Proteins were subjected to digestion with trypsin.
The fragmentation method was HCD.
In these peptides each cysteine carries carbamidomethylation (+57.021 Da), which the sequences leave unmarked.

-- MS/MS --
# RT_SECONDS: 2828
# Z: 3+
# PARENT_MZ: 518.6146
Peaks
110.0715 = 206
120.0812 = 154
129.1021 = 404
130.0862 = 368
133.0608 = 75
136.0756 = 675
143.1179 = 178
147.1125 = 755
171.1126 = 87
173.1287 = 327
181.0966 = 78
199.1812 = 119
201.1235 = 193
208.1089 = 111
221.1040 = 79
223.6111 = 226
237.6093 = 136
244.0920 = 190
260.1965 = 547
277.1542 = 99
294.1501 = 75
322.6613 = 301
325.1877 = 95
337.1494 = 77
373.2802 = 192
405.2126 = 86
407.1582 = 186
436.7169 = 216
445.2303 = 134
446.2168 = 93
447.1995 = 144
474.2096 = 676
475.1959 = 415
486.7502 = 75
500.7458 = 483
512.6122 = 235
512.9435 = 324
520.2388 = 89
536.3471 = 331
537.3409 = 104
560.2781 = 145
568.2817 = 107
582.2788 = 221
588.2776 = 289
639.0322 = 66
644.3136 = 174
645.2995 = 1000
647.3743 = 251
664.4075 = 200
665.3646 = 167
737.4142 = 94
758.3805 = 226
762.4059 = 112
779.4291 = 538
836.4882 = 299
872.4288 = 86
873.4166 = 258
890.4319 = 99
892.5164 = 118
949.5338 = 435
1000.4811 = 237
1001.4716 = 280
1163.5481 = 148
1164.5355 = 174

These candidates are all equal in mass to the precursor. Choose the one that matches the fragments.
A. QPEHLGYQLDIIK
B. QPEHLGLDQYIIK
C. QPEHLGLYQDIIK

Answer: B (QPEHLGLDQYIIK).

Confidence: 99%
Ion assignments:
- 147.1125: y1
- 260.1965: y2
- 373.2802: y3
- 536.3471: y4
- 664.4075: y5
- 779.4291: y6
- 892.5164: y7
- 949.5338: y8
- 890.4319: b8
- 129.1021: y1-H2O
- 130.0862: y1-NH3
- 647.3743: y5-NH3
- 762.4059: y6-NH3
- 208.1089: b2-H2O
- 337.1494: b3-H2O
- 474.2096: b4-H2O
- 475.1959: b4-NH3
- 237.6093: b4-H2O 2+
- 588.2776: b5-NH3
- 294.1501: b5-H2O 2+
- 644.3136: b6-H2O
- 645.2995: b6-NH3
- 322.6613: b6-H2O 2+
- 758.3805: b7-NH3
- 872.4288: b8-H2O
- 873.4166: b8-NH3
- 436.7169: b8-H2O 2+
- 1000.4811: b9-H2O
- 1001.4716: b9-NH3
- 500.7458: b9-H2O 2+
- 1163.5481: b10-H2O
- 1164.5355: b10-NH3
- 582.2788: b10-H2O 2+
- 512.6122: parent-H2O 3+
- 512.9435: parent-NH3 3+
- 143.1179: int LG-CO
- 171.1126: int LG
- 244.0920: int DQ
- 277.1542: int YI
- 405.2126: int QYI
- 407.1582: int DQY
- 520.2388: int LDQY
- 110.0715: imm. H
- 136.0756: imm. Y